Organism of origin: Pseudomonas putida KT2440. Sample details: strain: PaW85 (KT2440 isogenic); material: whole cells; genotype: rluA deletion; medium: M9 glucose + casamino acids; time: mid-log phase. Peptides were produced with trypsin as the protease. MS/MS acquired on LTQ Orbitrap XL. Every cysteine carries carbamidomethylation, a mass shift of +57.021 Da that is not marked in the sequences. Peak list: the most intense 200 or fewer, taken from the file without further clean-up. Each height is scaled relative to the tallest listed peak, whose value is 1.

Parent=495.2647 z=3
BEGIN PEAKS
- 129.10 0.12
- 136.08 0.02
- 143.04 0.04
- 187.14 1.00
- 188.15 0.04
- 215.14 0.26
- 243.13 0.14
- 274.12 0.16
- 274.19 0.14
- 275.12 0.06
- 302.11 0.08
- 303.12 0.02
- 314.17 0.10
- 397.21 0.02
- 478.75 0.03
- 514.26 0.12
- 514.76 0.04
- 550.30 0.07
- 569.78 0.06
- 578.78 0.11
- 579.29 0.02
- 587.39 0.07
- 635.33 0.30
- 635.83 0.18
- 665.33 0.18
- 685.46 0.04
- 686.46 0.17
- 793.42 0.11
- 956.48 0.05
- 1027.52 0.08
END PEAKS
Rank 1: TILEAYKDFEVR (prob. 99%)
Chemical formula: C68H106N16O21; Theoretical neutral mass: 1482.7718 Da; Bonds covered: 8 of 11; Precursor neutral mass: 1482.772 Da; Order not fixed by the main ion series: T1-I2, F9-E10, V11-R12
Interpreted peaks: 136.08 (imm. Y); 187.14 (a2); 188.15 (a2 isotope); 215.14 (b2); 243.13 (internal LE); 274.19 (y2); 314.17 (internal LEA); 397.21 (y6^2+); 478.75 (y7^2+); 514.26 (y8^2+); 514.76 (y8^2+ isotope); 550.30 (y4); 569.78 (y9-18^2+); 578.78 (y9^2+); 635.33 (y10^2+); 635.83 (y10^2+ isotope); 665.33 (y5); 793.42 (y6); 956.48 (y7); 1027.52 (y8)